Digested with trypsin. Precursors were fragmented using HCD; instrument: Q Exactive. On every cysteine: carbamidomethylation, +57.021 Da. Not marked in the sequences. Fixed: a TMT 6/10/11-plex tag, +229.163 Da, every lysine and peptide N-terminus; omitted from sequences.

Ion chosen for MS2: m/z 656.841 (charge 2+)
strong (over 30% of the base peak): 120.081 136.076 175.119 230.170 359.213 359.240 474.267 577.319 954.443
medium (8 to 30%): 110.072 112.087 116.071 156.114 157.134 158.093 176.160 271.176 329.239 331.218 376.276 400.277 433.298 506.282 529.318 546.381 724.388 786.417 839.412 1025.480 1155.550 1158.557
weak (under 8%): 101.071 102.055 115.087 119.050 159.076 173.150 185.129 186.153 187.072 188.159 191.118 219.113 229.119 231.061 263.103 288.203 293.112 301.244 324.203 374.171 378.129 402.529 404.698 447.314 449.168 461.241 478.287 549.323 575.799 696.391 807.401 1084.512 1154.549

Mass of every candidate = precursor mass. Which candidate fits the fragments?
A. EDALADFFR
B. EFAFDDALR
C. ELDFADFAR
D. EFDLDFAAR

B
Tally of matched b and y ions: 2 for A, 12 for B, 2 for C and 4 for D.

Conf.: 99%
Annotation:
imm. E 102.055
imm. R-17 112.087
imm. F 120.081
int AL-28 157.134
y1-17 158.093
int DA-28 159.076
y1 175.119
int AL 185.129
int DA 187.072
int FA-28 191.118
int FA 219.113
intact tag 230.170
int DD 231.061
int FD 263.103
y2-17 271.176
y2 288.203
a1 331.218
b1 359.213
y3 359.240
int FDD 378.129
int AFDD 449.168
y4 474.267
a2 478.287
b2 506.282
a3 549.323
b3 577.319
a4 696.391
b4 724.388
y7 807.401
b5 839.412
b6 954.443
b7 1025.480